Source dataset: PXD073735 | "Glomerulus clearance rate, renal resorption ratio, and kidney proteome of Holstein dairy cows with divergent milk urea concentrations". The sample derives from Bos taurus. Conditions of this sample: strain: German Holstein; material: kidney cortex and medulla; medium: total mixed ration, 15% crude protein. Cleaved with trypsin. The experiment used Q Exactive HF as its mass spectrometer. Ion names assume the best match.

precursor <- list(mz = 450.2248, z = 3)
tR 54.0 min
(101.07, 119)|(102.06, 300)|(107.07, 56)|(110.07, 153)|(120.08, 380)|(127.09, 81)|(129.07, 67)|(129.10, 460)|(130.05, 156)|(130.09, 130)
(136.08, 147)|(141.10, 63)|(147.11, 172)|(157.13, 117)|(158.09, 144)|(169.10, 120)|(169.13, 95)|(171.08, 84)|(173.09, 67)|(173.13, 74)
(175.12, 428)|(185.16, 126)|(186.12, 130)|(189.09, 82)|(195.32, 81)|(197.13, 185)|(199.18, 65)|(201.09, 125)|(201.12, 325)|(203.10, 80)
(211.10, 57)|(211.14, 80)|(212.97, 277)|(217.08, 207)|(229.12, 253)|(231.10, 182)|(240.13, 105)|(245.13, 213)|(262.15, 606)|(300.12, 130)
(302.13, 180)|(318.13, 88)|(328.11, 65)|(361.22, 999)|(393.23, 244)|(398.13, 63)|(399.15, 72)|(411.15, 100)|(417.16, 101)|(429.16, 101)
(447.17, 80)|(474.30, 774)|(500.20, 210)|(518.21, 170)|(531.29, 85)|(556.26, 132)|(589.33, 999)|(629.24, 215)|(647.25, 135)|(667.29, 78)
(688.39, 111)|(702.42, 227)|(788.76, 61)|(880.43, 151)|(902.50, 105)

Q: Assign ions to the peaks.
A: 102.06 -> Imm-E, 158.09 -> y(1)-NH3, 173.09 -> int EA-CO, 175.12 -> y(1), 189.09 -> a(2), 201.09 -> int EA, 201.12 -> int LD-CO, 203.10 -> int TE-CO, 217.08 -> b(2), 229.12 -> int LD, 231.10 -> int TE, 245.13 -> y(2)-NH3, 262.15 -> y(2), 300.12 -> b(3)-H2O, 302.13 -> int TEA, 318.13 -> b(3), 361.22 -> y(3), 417.16 -> int DTEA, 429.16 -> b(4)-H2O, 447.17 -> b(4), 474.30 -> y(4), 500.20 -> b(5)-H2O, 518.21 -> b(5), 589.33 -> y(5), 629.24 -> b(6)-H2O, 647.25 -> b(6), 702.42 -> y(6), 902.50 -> y(8)

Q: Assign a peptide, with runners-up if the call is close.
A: TDTEAELDLVSR, probability 0.99

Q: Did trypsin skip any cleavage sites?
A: No.

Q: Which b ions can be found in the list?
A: b2, b3, b4, b5 and b6.

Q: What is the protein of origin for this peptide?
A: C-1-tetrahydrofolate synthase, cytoplasmic (MTHFD1, A4FUD0), residues 761 to 772.